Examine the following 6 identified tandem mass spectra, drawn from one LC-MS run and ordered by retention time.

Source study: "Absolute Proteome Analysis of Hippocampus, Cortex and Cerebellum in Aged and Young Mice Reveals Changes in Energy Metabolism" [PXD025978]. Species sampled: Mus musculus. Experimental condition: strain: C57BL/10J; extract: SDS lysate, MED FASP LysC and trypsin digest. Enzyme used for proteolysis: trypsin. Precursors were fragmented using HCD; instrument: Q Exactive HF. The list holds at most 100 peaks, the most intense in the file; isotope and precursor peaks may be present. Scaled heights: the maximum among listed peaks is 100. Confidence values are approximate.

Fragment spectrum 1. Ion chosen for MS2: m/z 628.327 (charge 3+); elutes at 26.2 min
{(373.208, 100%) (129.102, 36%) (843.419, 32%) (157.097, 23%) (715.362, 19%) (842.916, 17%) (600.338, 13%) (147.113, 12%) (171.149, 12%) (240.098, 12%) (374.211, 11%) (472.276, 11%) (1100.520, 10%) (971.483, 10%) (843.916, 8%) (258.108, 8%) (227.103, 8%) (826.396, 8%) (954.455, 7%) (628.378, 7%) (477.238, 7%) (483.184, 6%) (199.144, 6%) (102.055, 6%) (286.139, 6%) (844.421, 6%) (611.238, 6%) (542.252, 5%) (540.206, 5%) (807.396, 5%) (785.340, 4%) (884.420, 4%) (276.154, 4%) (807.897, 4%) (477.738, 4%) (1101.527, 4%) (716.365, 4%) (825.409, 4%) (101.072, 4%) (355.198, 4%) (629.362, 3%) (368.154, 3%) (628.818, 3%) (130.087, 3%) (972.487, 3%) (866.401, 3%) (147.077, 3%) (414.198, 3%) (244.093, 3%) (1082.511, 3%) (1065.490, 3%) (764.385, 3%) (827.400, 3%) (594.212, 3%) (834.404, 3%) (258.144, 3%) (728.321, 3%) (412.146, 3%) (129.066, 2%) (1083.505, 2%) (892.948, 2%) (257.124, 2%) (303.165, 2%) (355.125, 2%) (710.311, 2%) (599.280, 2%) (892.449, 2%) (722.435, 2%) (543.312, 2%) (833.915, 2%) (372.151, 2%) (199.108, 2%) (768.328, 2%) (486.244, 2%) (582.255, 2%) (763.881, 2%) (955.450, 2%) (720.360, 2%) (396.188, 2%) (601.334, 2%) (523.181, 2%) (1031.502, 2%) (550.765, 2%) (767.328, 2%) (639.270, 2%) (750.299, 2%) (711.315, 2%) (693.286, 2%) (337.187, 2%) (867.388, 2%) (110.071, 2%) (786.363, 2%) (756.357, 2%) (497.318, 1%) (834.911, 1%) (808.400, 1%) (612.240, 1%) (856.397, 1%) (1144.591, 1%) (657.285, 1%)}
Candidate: VVASSTGHLSDSSRGPPTK
Posterior probability: 90%
PTMs: none
Source protein: Serine/threonine-protein kinase WNK2 (Wnk2, Q3UH66)
Protein positions: 1914-1932
Taxon: Mus musculus
Order not fixed by the main ion series: T6-H8, S10-T18
Matched peaks:
- 110.07: imm. H
- 129.10: y(1)-H2O
- 130.09: y(1)-NH3
- 147.11: y(1)
- 171.15: a(2)
- 199.14: b(2)
- 720.36: y(14)(2+)
- 763.88: y(15)(2+)
- 764.39: y(15)(2+) iso1
- 807.40: y(16)(2+)
- 807.90: y(16)(2+) iso1
- 808.40: y(16)(2+) iso2
- 833.92: y(17)-H2O(2+)
- 834.40: y(17)-NH3(2+)
- 834.91: y(17)-NH3(2+) iso1
- 842.92: y(17)(2+)
- 892.45: y(18)(2+)
- 892.95: y(18)(2+) iso1
- 1031.50: y(10)
- 1144.59: y(11)
Likely interfering peptide: GVEQQDGAVPEK/2 at m/z 628.81, with b(2) 157.10, y(2) 276.15, b(3) 286.14, y(3) 373.21, b(4) 414.20, y(4) 472.28, b(5) 542.25, y(5) 543.31, y(6) 600.34, b(6) 657.29, y(7) 715.36, b(8) 785.34, y(8) 843.42, y(9) 971.48, y(10) 1100.52

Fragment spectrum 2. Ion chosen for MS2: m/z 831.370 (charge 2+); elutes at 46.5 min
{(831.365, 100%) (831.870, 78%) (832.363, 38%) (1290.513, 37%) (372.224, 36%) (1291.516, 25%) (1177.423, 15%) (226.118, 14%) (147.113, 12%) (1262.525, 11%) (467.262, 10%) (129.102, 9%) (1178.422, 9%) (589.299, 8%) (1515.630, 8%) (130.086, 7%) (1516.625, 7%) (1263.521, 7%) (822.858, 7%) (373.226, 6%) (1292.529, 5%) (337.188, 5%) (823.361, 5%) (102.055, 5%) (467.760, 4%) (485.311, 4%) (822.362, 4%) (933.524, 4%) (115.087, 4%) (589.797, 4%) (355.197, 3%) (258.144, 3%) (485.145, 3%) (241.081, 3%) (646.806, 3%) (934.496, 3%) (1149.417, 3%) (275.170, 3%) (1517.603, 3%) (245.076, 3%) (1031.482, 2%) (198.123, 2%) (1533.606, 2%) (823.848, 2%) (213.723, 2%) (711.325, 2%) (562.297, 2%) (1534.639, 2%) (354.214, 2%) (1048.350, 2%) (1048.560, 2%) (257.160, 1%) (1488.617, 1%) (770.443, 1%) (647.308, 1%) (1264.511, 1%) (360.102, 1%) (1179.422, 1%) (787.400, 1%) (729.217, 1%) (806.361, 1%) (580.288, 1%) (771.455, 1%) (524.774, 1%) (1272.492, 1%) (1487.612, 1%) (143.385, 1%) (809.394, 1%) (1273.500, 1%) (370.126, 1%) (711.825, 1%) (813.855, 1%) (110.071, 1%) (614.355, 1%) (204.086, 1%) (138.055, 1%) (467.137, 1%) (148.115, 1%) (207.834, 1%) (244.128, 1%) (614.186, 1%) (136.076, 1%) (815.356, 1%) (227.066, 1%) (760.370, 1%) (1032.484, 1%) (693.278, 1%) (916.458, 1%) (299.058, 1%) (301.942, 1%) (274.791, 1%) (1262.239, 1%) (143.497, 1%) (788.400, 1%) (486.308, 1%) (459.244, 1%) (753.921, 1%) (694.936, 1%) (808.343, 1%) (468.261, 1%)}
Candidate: (-17.03)-QEEDEDYRELPQK
Posterior probability: 99%
PTMs: cyclisation to pyroglutamate on the N-terminus
Order not fixed by the main ion series: Q1-E2
Matched peaks:
- 102.06: imm. E
- 129.10: y(1)-H2O
- 130.09: y(1)-NH3
- 136.08: imm. Y
- 147.11: y(1)
- 148.12: y(1) iso1
- 198.12: int(PQ-CO)
- 226.12: int(PQ)
- 227.07: int(ED-H2O)
- 241.08: b(2)
- 245.08: int(ED)
- 257.16: y(2)-H2O
- 258.14: y(2)-NH3
- 275.17: y(2)
- 354.21: y(3)-H2O
- 355.20: y(3)-NH3
- 360.10: int(DED)
- 370.13: b(3)
- 372.22: y(3)
- 373.23: y(3) iso1
- 467.14: b(4)-H2O
- 467.26: y(7)(2+)
- 467.76: y(7)(2+) iso1
- 468.26: y(7)(2+) iso2
- 485.15: b(4)
- 485.31: y(4)
- 524.77: y(8)(2+)
- 562.30: int(YREL)
- 580.29: y(9)-H2O(2+)
- 589.30: y(9)(2+)
- 589.80: y(9)(2+) iso1
- 614.19: b(5)
- 614.36: y(5)
- 646.81: y(10)(2+)
- 647.31: y(10)(2+) iso1
- 711.33: y(11)(2+)
- 711.83: y(11)(2+) iso1
- 729.22: b(6)
- 770.44: y(6)
- 822.36: parent-H2O(2+)
- 822.86: parent-NH3(2+)
- 823.36: parent-NH3(2+) iso1
- 831.37: parent(2+)
- 831.87: parent(2+) iso1
- 933.52: y(7)
- 1048.56: y(8)
- 1177.42: b(9)
- 1178.42: b(9) iso1
- 1179.42: b(9) iso2
- 1262.53: a(10)
- 1263.52: a(10) iso1
- 1272.49: b(10)-H2O
- 1273.50: b(10)-H2O iso1
- 1290.51: b(10)
- 1291.52: b(10) iso1
- 1292.53: b(10) iso2
- 1515.63: b(12)
- 1516.63: b(12) iso1

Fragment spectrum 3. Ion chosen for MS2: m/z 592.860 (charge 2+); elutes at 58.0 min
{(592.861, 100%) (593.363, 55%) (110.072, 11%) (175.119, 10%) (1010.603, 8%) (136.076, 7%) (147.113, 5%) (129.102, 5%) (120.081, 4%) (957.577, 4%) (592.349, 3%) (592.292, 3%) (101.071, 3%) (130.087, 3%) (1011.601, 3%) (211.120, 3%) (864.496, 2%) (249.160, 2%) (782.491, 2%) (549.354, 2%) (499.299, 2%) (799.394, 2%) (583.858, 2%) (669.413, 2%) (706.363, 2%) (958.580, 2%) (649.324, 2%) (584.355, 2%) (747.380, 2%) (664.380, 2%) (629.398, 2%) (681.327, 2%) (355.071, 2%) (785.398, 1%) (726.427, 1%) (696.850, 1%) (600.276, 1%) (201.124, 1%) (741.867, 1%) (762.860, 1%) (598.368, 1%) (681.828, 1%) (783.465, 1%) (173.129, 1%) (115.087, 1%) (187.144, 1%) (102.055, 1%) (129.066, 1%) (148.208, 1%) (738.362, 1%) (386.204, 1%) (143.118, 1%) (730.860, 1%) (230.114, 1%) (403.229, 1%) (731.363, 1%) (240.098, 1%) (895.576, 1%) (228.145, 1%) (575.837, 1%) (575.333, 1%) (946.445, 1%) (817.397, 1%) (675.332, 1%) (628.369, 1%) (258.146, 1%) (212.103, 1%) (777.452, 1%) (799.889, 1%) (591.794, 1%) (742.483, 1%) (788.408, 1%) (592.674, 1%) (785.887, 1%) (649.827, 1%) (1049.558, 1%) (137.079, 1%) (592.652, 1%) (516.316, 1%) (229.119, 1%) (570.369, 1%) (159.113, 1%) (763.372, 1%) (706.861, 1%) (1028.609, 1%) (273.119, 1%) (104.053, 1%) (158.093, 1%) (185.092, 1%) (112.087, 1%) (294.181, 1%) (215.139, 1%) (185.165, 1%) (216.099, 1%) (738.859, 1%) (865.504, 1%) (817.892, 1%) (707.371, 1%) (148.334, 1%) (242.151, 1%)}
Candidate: ARSQLLILDR
Posterior probability: 99%
PTMs: none
Source protein: Syntaxin-binding protein 1 (Stxbp1, O08599)
Protein positions: 226-235
Taxon: Mus musculus
Order not fixed by the main ion series: A1-R2, S3-Q4
Matched peaks:
- 101.07: imm. Q
- 112.09: imm. R-NH3
- 158.09: y(1)-NH3
- 175.12: y(1)
- 211.12: b(2)-NH3
- 228.15: b(2)
- 273.12: y(2)-NH3
- 386.20: y(3)-NH3
- 403.23: y(3)
- 516.32: y(4)
- 583.86: parent-H2O(2+)
- 584.36: parent-H2O(2+) iso1
- 592.86: parent(2+)
- 593.36: parent(2+) iso1
- 629.40: y(5)
- 669.41: b(6)
- 742.48: y(6)
- 782.49: b(7)
- 895.58: b(8)
- 957.58: y(8)
- 958.58: y(8) iso1
- 1010.60: b(9)
- 1011.60: b(9) iso1

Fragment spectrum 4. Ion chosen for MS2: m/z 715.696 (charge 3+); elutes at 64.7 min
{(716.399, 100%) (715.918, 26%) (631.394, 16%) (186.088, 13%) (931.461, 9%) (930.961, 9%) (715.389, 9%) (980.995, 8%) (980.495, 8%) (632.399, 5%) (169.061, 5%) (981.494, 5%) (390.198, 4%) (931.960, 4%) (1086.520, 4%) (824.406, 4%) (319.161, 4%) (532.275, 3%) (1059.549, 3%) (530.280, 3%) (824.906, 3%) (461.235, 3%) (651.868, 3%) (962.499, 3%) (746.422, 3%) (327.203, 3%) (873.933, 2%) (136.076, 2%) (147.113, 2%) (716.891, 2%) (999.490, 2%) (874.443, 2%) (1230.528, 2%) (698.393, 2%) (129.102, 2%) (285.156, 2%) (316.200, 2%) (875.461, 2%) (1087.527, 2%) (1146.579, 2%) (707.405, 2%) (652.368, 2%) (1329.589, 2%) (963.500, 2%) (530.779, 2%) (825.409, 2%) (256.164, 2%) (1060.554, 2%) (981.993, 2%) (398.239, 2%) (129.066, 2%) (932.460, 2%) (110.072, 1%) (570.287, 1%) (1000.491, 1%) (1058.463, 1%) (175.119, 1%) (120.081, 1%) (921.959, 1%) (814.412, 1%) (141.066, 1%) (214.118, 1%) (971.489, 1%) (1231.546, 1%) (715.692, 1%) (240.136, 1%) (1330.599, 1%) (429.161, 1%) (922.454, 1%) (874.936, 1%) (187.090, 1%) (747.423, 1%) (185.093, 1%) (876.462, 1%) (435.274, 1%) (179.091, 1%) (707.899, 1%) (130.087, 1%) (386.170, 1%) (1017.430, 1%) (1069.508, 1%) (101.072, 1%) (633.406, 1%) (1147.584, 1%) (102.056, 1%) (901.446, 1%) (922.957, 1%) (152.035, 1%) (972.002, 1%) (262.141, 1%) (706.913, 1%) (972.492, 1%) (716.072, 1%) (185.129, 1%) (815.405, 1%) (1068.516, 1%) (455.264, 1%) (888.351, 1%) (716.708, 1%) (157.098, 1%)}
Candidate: GQVNVTREDSPSEDPVFLR
Posterior probability: 99%
PTMs: none
Source protein: cGMP-dependent protein kinase 1 (Prkg1, P0C605)
Protein positions: 264-282
Taxon: Mus musculus
Order not fixed by the main ion series: G1-Q2, T6-D9, P15-V16, F17-L18
Matched peaks:
- 101.07: imm. Q
- 102.06: imm. E
- 120.08: imm. F
- 157.10: int(SP-CO)
- 169.06: b(2)-NH3
- 175.12: y(1)
- 185.09: int(SP)
- 186.09: b(2)
- 187.09: b(2) iso1
- 214.12: int(VN)
- 285.16: b(3)
- 316.20: y(5)(2+)
- 429.16: int(EDSP)
- 435.27: y(3)
- 530.28: y(9)(2+)
- 530.78: y(9)(2+) iso1
- 631.39: y(5)
- 632.40: y(5) iso1
- 633.41: y(5) iso2
- 715.69: parent(3+)
- 746.42: y(6)
- 747.42: y(6) iso1
- 815.41: y(14)-H2O(2+)
- 824.41: y(14)(2+)
- 824.91: y(14)(2+) iso1
- 825.41: y(14)(2+) iso2
- 873.93: y(15)(2+)
- 875.46: y(7)
- 876.46: y(7) iso1
- 921.96: y(16)-H2O(2+)
- 922.45: y(16)-H2O(2+) iso1
- 922.96: y(16)-H2O(2+) iso2
- 930.96: y(16)(2+)
- 931.46: y(16)(2+) iso1
- 931.96: y(16)(2+) iso2
- 932.46: y(16)(2+) iso3
- 962.50: y(8)
- 963.50: y(8) iso1
- 971.49: y(17)-H2O(2+)
- 980.50: y(17)(2+)
- 981.00: y(17)(2+) iso1
- 981.49: y(17)(2+) iso2
- 981.99: y(17)(2+) iso3
- 999.49: b(9)
- 1000.49: b(9) iso1
- 1059.55: y(9)
- 1060.55: y(9) iso1
- 1068.52: b(10)-H2O
- 1086.52: b(10)
- 1087.53: b(10) iso1
- 1146.58: y(10)
- 1147.58: y(10) iso1

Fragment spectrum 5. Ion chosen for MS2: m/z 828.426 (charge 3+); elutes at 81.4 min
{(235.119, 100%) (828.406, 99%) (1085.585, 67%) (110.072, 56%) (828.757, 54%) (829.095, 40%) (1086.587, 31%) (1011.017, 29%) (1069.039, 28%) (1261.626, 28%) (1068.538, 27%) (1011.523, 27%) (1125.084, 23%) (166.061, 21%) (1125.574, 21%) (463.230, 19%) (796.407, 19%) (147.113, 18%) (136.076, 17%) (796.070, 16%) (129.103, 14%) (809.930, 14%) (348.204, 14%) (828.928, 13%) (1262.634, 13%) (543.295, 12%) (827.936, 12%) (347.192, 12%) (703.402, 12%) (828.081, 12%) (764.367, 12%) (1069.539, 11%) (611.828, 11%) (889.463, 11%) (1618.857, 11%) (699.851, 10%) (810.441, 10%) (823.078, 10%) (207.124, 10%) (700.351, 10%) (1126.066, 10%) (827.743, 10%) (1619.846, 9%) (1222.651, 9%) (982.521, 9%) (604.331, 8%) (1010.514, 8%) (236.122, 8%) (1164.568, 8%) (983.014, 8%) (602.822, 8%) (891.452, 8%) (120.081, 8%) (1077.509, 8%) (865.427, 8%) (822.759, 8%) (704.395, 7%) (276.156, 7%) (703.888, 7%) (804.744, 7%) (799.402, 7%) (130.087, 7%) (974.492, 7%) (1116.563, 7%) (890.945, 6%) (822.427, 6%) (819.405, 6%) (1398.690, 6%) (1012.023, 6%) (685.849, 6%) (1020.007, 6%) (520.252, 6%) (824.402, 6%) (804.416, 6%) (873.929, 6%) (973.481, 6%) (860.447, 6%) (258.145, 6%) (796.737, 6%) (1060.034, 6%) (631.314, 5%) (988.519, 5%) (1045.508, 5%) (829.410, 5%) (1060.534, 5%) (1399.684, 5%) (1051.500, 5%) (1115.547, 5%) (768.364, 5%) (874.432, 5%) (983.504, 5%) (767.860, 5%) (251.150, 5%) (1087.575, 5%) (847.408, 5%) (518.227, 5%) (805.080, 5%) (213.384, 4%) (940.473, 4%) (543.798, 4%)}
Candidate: PHINGPFTPDLAHPVADVGTVAEK as its M+1 isotope
Posterior probability: 90%
PTMs: none
Order not fixed by the main ion series: P1-H2, P6-F7, P9-D10, L11-A12, A16-D17, G19-V21
Matched peaks:
- 110.07: imm. H
- 120.08: imm. F
- 129.10: y(1)-H2O
- 130.09: y(1)-NH3
- 147.11: y(1)
- 207.12: a(2)
- 235.12: b(2)
- 236.12: b(2) iso1
- 251.15: int(HI)
- 258.15: y(2)-H2O
- 276.16: y(2)
- 347.19: y(3)
- 348.20: b(3)
- 543.30: y(11)(2+)
- 543.80: y(11)(2+) iso1
- 602.82: y(12)-H2O(2+)
- 604.33: y(6)
- 611.83: y(12)(2+)
- 703.40: y(7)
- 703.89: y(14)(2+)
- 704.40: y(14)(2+) iso1
- 809.93: y(16)(2+)
- 822.43: parent-NH3(3+)
- 822.76: parent-NH3(3+) iso1
- 824.40: b(16)-NH3(2+)
- 847.41: b(8)-NH3
- 860.45: y(17)(2+)
- 889.46: y(9)
- 982.52: y(19)(2+)
- 983.01: y(19)(2+) iso1
- 988.52: y(10)
- 1010.51: b(20)-NH3(2+)
- 1011.02: y(20)(2+)
- 1011.52: y(20)(2+) iso1
- 1012.02: y(20)(2+) iso2
- 1060.03: b(21)-NH3(2+)
- 1060.53: b(21)-NH3(2+) iso1
- 1068.54: b(21)(2+)
- 1069.04: b(21)(2+) iso1
- 1069.54: b(21)(2+) iso2
- 1085.59: y(11)
- 1086.59: y(11) iso1
- 1222.65: y(12)
- 1618.86: y(16)

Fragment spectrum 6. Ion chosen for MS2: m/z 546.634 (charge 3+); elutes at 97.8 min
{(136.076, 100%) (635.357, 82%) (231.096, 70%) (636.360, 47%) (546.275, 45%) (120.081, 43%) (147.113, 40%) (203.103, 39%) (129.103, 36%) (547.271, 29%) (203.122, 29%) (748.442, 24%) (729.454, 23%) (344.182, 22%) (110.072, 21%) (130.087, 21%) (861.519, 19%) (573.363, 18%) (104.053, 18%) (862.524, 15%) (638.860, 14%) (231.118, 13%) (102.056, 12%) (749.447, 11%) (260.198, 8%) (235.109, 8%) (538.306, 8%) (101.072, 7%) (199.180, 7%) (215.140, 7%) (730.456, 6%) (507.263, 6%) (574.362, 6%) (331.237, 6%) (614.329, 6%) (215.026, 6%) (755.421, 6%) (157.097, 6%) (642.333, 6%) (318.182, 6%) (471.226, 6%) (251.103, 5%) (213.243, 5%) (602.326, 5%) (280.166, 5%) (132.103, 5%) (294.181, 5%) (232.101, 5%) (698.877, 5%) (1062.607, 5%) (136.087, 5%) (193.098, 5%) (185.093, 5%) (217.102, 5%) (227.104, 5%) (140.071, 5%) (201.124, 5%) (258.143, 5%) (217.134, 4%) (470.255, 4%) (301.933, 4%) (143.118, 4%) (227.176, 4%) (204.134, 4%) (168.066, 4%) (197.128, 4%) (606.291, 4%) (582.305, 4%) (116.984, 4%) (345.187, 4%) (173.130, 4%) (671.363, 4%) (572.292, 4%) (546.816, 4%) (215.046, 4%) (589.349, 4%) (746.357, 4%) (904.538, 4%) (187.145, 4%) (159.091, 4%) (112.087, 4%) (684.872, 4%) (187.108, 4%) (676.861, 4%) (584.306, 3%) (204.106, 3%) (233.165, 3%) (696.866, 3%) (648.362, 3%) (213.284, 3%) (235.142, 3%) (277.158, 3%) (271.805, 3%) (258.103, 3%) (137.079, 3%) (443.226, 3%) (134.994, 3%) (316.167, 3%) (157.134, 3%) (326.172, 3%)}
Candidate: EPVYLSGYGVELAIK
Posterior probability: 99%
PTMs: none
Source protein: UDP-glucose:glycoprotein glucosyltransferase 1 (Uggt1, Q6P5E4)
Protein positions: 237-251
Taxon: Mus musculus
Order not fixed by the main ion series: E1-P2, Y4-L5, S6-Y8, G9-V10, E11-L12
Matched peaks:
- 102.06: a(1)
- 129.10: y(1)-H2O
- 130.09: y(1)-NH3
- 136.08: imm. Y
- 137.08: imm. Y iso1
- 147.11: y(1)
- 227.10: b(2)
- 260.20: y(2)
- 326.17: b(3)
- 331.24: y(3)
- 471.23: b(4)-H2O
- 573.36: y(5)
- 574.36: y(5) iso1
- 584.31: b(5)-H2O
- 602.33: b(5)
- 729.45: y(7)
- 730.46: y(7) iso1